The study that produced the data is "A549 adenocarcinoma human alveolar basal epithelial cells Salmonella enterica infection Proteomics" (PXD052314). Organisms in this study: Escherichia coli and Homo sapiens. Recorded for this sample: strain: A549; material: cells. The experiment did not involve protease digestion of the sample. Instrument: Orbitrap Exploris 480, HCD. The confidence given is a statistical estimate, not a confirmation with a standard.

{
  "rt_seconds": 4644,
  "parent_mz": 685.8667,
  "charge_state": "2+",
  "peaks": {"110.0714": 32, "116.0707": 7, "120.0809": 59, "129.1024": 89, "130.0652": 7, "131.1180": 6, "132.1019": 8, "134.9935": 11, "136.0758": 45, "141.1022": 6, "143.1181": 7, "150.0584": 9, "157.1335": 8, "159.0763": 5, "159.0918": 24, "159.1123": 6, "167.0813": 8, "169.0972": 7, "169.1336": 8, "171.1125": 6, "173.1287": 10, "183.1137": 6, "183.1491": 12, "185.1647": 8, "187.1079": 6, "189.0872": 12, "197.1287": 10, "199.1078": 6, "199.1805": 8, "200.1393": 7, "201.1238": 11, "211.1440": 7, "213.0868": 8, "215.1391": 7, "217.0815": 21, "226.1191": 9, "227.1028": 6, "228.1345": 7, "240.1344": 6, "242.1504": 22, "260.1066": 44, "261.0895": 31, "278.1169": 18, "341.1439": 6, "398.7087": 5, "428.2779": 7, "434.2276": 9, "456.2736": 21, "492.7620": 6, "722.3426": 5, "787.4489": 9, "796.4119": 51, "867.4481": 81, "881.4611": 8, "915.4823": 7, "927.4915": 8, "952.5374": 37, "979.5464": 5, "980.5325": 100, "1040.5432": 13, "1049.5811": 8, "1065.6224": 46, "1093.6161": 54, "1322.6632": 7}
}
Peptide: RWLPAGDALLQM (prob. 99%)
Mods: none
Formula: C62H99N17O16S
Intensity explained: 49%
Bonds covered: 6 of 11
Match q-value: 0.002
Organism: Homo sapiens
Stretches of unproven order: R1-L3, P4-D7
Identified fragments: b9 980.5325, b8 867.4481, b10 1093.6161, b7 796.4119, a10 1065.6224, y2-H2O 260.1066, a9 952.5374, y2-NH3 261.0895, imm W 159.0918, b3 456.2736, y2 278.1169, y1 150.0584, b8++ 434.2276, internal-PAG 226.1191, a3 428.2779, internal-PAGD 341.1439, b7++ 398.7087